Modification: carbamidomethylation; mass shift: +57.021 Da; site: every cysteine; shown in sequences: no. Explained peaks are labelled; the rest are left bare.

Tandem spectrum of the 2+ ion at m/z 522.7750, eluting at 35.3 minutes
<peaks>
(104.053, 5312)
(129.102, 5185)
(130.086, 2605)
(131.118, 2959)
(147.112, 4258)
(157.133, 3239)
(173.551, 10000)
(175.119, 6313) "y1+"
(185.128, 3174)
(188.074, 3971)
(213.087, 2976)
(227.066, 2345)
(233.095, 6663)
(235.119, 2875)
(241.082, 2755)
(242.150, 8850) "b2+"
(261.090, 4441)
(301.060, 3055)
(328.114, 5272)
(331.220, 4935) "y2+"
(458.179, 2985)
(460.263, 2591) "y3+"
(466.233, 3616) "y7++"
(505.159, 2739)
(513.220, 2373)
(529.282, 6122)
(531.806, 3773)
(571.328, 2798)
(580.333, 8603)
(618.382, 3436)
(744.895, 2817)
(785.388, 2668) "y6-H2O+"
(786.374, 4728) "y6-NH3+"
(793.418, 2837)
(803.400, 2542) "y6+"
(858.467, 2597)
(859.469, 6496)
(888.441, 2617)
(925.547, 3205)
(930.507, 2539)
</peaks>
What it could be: {"LQVEDERR": "very high, 98%"}
PTMs: none
Formula: C42H73N15O16
Matched intensity: 22%
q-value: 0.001
Protein: Myosin-9 (Myh9, Q8VDD5)
Observed mass: 1043.535 Da
Order not shown by the fragments: V3-D5

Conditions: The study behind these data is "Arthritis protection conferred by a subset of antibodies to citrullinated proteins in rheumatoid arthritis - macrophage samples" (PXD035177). Origin (species): Mus musculus. Sample conditions: material: macrophage protein extract; treatment: LPS stimulation overnight; dose: 500 ng/ml LPS; extract: immunoprecipitation with biotinylated monoclonal antibody. The proteins underwent trypsin digestion. Note that the data were acquired on Orbitrap Fusion Lumos with HCD fragmentation.